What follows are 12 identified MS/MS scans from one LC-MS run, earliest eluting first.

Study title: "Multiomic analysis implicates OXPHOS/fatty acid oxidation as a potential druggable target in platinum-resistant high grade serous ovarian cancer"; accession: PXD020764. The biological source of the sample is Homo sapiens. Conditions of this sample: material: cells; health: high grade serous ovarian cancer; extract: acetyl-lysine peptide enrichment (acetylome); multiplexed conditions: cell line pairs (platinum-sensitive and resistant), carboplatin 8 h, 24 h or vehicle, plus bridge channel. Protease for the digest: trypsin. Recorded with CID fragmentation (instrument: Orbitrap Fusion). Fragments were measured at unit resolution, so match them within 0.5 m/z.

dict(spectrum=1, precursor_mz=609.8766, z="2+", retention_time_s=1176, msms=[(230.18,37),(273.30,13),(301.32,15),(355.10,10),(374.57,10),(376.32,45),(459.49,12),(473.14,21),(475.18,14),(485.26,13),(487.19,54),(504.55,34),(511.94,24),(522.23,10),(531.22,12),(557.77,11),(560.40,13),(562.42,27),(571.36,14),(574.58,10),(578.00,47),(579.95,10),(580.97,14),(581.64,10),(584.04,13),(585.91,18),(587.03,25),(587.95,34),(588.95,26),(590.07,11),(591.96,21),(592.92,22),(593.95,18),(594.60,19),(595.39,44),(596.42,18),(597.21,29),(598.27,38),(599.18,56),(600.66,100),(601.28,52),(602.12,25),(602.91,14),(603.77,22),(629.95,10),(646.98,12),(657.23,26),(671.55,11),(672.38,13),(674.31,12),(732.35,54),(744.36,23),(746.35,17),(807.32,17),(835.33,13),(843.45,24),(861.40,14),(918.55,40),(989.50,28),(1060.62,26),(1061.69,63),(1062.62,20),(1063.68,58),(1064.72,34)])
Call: (+229.16)-AGEK(+42.01)SVK(+229.16), 99%
Monoisotopic mass: 1217.7385 Da
Source protein: Zinc finger CCCH domain-containing protein 18 (ZC3H18, Q86VM9)
Marked peaks: {"a1": 273.30, "b1": 301.32, "y1": 376.32, "y2": 475.18, "b3": 487.19, "y3": 562.42, "parent-H2O++": 600.66, "b4": 657.23, "y4": 732.35, "b5": 744.36, "b6": 843.45, "y5": 861.40, "y6": 918.55}

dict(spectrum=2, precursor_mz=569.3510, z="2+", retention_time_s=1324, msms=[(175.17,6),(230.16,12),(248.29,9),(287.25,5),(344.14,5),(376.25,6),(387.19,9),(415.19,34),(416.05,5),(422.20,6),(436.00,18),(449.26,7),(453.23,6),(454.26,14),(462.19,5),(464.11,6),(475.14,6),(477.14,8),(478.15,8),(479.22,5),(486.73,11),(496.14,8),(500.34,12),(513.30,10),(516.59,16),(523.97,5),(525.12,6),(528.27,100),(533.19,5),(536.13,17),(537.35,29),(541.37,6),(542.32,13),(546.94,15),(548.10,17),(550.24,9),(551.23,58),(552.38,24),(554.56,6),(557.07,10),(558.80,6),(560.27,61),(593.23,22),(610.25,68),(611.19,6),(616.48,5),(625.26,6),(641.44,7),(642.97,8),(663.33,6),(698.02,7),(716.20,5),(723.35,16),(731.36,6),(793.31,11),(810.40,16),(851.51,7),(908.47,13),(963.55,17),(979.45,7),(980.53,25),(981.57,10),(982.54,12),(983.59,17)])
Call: (+229.16)-GGALPPAK(+42.01)R, 99%
Monoisotopic mass: 1136.6869 Da
Source protein: Treacle protein (TCOF1, Q13428)
Marked peaks: {"y1": 175.17, "b1": 287.25, "b2": 344.14, "a3": 387.19, "b3": 415.19, "b3 13C": 416.05, "y4-NH3": 496.14, "y4": 513.30, "b4": 528.27, "parent-H2O++": 560.27, "y5": 610.25, "y5 13C": 611.19, "b5": 625.26, "y6": 723.35, "b7": 793.31, "y8": 851.51, "b8": 963.55}

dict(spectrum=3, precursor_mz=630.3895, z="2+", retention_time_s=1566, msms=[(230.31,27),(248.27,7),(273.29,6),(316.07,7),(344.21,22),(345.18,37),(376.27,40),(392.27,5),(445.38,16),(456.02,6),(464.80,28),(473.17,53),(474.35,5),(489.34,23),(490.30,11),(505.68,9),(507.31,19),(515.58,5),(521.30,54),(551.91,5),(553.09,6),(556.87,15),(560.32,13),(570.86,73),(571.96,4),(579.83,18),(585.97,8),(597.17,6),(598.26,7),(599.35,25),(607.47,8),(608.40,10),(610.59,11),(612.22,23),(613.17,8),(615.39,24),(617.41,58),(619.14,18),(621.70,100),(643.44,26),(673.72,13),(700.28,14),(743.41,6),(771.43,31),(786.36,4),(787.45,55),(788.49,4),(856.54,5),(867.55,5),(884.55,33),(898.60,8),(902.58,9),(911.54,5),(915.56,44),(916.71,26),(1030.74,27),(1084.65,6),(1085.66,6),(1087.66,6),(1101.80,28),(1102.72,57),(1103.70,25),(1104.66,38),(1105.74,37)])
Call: (+229.16)-NEK(+42.01)GALK(+229.16), 99%
Monoisotopic mass: 1258.7651 Da
Source protein: Hepatoma-derived growth factor (HDGF, P51858)
Marked peaks: {"a1": 316.07, "b1": 344.21, "y1": 376.27, "a2": 445.38, "b2": 473.17, "b2 13C": 474.35, "y2": 489.34, "y3": 560.32, "a3": 615.39, "y4": 617.41, "parent-H2O++": 621.70, "b3": 643.44, "b4": 700.28, "a5": 743.41, "b5": 771.43, "y5": 787.45, "y5 13C": 788.49, "a6": 856.54, "b6-NH3": 867.55, "b6": 884.55, "y6-H2O": 898.60}

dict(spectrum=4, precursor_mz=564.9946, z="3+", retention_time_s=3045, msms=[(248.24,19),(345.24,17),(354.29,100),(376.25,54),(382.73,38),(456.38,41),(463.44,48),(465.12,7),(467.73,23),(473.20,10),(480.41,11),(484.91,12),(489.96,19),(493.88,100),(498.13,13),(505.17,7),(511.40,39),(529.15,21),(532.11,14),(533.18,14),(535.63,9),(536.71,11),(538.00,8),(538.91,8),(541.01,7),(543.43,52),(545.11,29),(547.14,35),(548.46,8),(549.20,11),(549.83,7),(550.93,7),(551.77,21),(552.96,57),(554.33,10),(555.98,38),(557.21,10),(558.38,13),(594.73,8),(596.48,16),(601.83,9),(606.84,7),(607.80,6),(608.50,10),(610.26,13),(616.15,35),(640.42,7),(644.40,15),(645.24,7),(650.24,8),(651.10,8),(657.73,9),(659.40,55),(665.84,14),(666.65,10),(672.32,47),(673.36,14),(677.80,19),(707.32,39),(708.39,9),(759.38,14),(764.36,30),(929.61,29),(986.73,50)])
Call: (+229.16)-QNTVSK(+42.01)GPFSK(+229.16), 99%
Monoisotopic mass: 1691.9612 Da
Source protein: Histone acetyltransferase KAT6A (KAT6A, Q92794)
Marked peaks: {"y4++": 354.29, "y1": 376.25, "y5++": 382.73, "b6-H2O++": 456.38, "y2": 463.44, "b6++": 465.12, "y6++": 467.73, "b7-H2O++": 484.91, "b7++": 493.88, "y7++": 511.40, "b9-H2O++": 606.84, "y3": 610.26, "b9++": 616.15, "a4": 644.40, "b10-H2O++": 650.24, "b10++": 659.40, "b4": 672.32, "b4 13C": 673.36, "y4": 707.32, "y4 13C": 708.39, "b5": 759.38, "y5": 764.36, "b6": 929.61}

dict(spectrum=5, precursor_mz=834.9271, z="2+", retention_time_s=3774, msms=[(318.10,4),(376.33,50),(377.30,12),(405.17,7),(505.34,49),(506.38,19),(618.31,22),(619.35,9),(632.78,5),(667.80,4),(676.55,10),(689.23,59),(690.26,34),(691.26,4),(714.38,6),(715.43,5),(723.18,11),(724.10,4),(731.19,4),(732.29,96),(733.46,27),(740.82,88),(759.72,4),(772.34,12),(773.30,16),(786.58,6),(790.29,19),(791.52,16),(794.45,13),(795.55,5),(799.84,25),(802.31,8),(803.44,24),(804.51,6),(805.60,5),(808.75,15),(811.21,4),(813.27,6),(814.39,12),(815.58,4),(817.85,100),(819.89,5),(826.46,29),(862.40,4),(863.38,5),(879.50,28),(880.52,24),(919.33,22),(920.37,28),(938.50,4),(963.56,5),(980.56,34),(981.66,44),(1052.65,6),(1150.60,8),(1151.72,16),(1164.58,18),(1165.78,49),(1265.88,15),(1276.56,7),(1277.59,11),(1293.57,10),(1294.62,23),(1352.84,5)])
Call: (+42.01)-M(+15.99)QSNK(+42.01)TFNLEK(+229.16), 99%
Monoisotopic mass: 1667.8392 Da
Source protein: Non-POU domain-containing octamer-binding protein (NONO, Q15233)
Marked peaks: {"b2": 318.10, "y1": 376.33, "y1 13C": 377.30, "b3": 405.17, "y2": 505.34, "y2 13C": 506.38, "y3": 618.31, "y3 13C": 619.35, "y8++": 632.78, "y9++": 676.55, "b5": 689.23, "b5 13C": 690.26, "y4-H2O": 714.38, "y4": 732.29, "y4 13C": 733.46, "y10++": 740.82, "b6-H2O": 772.34, "b6-NH3": 773.30, "b6": 790.29, "y5-NH3": 862.40, "y5": 879.50, "b7-H2O": 919.33, "b7-NH3": 920.37, "y6-NH3": 963.56, "y6": 980.56, "y7": 1150.60, "b9": 1164.58, "b10-NH3": 1276.56, "b10": 1293.57}

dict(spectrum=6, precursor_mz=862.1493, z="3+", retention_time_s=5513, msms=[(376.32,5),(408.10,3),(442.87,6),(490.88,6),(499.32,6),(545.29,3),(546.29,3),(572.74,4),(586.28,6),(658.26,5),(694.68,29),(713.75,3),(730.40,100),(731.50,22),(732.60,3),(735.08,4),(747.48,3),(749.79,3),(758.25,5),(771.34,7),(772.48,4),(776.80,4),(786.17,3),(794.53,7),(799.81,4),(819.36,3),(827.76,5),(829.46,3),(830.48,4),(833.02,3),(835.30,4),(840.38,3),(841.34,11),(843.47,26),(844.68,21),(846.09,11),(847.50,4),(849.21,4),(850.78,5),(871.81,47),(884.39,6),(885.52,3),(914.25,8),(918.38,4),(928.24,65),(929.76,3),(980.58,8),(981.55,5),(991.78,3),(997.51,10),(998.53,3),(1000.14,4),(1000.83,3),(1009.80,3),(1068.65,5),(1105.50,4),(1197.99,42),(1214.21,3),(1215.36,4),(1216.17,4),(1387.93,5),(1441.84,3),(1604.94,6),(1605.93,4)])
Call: (+229.16)-NNQGQLIAEPFYHLPSK(+42.01)K(+229.16), 99%
Monoisotopic mass: 2583.4215 Da
Source protein: Protein polybromo-1 (PBRM1, Q86U86)
Marked peaks: {"y1": 376.32, "y2": 546.29, "b3": 586.28, "y9++": 694.68, "y4": 730.40, "y4 13C": 731.50, "b5": 771.34, "b5 13C": 772.48, "y5": 843.47, "b13++": 871.81, "b6": 884.39, "b6 13C": 885.52, "b14++": 928.24, "y6": 980.58, "y6 13C": 981.55, "b7": 997.51, "b7 13C": 998.53, "y15++": 1000.14, "b8": 1068.65, "y9": 1387.93, "b11": 1441.84, "b12": 1604.94, "b12 13C": 1605.93}

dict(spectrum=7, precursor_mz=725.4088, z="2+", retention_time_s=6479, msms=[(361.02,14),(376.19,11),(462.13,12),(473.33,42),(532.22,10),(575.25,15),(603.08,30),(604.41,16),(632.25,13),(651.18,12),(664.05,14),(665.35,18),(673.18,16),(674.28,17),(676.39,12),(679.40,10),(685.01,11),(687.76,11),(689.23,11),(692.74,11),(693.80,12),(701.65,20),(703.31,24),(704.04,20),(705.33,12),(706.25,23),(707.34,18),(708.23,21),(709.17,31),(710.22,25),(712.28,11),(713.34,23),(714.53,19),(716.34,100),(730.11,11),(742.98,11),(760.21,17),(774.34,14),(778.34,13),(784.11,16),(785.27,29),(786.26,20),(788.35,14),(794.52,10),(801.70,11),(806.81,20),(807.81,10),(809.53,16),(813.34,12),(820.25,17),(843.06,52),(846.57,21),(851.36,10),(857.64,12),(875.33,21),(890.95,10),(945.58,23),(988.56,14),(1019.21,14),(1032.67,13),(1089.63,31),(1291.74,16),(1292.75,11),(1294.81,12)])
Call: (+229.16)-MTLTGIVSWGR, 99%
Monoisotopic mass: 1448.8013 Da
Source protein: Urokinase-type plasminogen activator (PLAU, P00749)
Marked peaks: {"b2": 462.13, "b3": 575.25, "y5": 604.41, "b4": 676.39, "parent-H2O++": 716.34, "y7": 774.34, "b6": 846.57, "y8": 875.33, "b7": 945.58, "y9": 988.56, "b8": 1032.67, "y10": 1089.63}

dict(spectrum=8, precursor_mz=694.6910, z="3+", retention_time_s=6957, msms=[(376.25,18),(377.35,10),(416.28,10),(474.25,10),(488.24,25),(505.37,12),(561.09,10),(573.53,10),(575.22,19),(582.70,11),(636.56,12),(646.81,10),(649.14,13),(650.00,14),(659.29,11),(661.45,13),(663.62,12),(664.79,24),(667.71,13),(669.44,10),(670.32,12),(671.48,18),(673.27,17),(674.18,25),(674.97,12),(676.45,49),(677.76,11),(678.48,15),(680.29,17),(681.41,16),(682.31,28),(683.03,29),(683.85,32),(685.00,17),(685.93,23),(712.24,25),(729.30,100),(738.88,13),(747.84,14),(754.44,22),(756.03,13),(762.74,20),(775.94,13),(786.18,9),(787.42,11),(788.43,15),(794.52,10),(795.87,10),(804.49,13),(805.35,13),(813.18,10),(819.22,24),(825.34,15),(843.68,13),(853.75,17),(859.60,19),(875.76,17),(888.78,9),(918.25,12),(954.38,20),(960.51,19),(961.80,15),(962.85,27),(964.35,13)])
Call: (+229.16)-WPYQNGFTFHTWLR, 99%
Monoisotopic mass: 2081.0475 Da
Source protein: Lipopolysaccharide-responsive and beige-like anchor protein (LRBA, P50851)
Marked peaks: {"b1": 416.28, "y3": 474.25, "y4": 575.22, "b3": 676.45, "b9++": 685.93, "y5": 712.24, "b10++": 754.44, "b4": 804.49, "y6": 859.60, "y7": 960.51}

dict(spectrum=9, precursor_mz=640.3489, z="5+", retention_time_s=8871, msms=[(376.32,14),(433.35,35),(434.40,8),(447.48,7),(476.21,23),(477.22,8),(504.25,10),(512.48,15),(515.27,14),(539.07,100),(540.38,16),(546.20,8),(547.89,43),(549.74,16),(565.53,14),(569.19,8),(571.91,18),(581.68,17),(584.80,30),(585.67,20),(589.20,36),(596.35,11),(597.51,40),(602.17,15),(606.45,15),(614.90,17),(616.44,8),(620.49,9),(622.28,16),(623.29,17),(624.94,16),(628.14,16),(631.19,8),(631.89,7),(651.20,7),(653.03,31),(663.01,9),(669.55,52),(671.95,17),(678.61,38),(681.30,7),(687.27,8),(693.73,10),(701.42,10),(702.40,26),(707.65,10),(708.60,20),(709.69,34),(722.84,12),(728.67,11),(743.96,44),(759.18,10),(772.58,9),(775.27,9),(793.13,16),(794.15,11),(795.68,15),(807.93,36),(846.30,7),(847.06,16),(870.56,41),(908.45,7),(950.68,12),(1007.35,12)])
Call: (+229.16)-DMETIGFAVYEVPPELVGQPAVHLK(+229.16), 85%
Monoisotopic mass: 3196.7248 Da
Source protein: Calpain-1 catalytic subunit (CAPN1, P07384)
Marked peaks: {"y1": 376.32, "y6++": 447.48, "b2": 476.21, "b2 13C": 477.22, "y14+++": 571.91, "y15+++": 614.90, "y12++": 759.18, "b12++": 793.13, "y13++": 807.93, "y23+++": 908.45}

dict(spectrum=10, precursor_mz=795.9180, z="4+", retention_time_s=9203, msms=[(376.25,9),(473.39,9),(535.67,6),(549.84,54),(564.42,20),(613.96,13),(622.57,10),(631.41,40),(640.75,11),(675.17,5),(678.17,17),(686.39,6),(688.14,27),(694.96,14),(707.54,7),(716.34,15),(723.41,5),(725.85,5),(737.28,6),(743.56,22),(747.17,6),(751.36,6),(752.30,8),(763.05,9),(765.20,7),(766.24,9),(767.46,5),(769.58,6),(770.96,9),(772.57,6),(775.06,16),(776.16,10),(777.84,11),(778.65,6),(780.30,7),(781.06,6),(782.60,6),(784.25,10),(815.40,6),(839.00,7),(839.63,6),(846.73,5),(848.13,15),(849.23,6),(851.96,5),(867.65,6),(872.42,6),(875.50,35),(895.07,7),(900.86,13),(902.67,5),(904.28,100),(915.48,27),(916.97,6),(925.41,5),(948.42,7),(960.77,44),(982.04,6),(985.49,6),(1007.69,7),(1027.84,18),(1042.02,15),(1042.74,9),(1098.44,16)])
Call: (+229.16)-DPEDQGNLYIGYTMQVGSFILHPK(+229.16), 99%
Monoisotopic mass: 3179.6367 Da
Source protein: Integrin alpha-3 (ITGA3, P26006)
Marked peaks: {"y1": 376.25, "y2": 473.39, "b8++": 549.84, "y8++": 564.42, "y9++": 613.96, "b9++": 631.41, "y15+++": 640.75, "y10++": 678.17, "b4": 686.39, "y4": 723.41, "y11++": 743.56, "y18+++": 770.96, "y13++": 875.50, "y14++": 904.28, "y15++": 960.77, "b7": 985.49, "b16++": 1027.84, "y16++": 1042.02, "b8": 1098.44}

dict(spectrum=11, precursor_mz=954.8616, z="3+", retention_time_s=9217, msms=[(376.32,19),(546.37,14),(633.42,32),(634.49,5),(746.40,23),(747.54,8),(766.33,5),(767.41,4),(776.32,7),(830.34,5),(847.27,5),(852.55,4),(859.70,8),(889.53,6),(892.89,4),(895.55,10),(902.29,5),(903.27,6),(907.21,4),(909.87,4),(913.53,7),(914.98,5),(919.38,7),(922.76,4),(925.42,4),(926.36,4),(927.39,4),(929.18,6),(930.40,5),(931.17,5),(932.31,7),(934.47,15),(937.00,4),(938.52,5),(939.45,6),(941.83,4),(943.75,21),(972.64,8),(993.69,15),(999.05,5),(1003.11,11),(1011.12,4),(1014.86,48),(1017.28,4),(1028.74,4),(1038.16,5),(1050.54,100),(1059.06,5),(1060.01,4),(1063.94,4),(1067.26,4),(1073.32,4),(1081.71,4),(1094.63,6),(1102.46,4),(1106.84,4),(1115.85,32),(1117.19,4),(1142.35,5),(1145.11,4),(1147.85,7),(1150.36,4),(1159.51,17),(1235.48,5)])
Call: (+229.16)-EVSDGIIAPGYEEEALTILSK(+42.01)K(+229.16), 99%
Monoisotopic mass: 2861.5680 Da
Source protein: Bifunctional purine biosynthesis protein ATIC (ATIC, P31939)
Marked peaks: {"y1": 376.32, "y2": 546.37, "y3": 633.42, "y3 13C": 634.49, "y4": 746.40, "y4 13C": 747.54, "b6": 830.34, "y5": 859.70, "b15++": 895.55, "b17-H2O++": 993.69, "b8": 1014.86, "y16++": 1017.28, "b19++": 1115.85, "b20++ or y19++": 1159.51}

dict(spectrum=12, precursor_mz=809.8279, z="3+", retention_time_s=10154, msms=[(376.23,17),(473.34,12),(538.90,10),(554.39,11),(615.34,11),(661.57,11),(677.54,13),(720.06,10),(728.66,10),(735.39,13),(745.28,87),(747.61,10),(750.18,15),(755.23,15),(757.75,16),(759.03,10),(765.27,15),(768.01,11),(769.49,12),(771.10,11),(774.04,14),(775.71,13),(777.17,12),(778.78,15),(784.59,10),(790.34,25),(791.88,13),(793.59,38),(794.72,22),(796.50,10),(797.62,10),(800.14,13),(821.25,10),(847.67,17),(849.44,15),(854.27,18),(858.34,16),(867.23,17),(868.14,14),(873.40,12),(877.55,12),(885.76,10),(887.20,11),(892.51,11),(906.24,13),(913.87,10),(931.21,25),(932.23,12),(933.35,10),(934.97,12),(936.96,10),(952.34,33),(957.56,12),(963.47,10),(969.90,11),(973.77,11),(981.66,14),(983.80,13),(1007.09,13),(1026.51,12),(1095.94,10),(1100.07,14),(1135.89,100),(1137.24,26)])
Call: (+229.16)-WFTETSIILFLNK(+229.16)K(+229.16), 90%
Monoisotopic mass: 2426.4546 Da
Source protein: Guanine nucleotide-binding protein G(i) subunit alpha-3 (GNAI3, P08754)
Marked peaks: {"y1": 376.23, "b4": 793.59, "b4 13C": 794.72, "y3": 847.67, "b6": 981.66}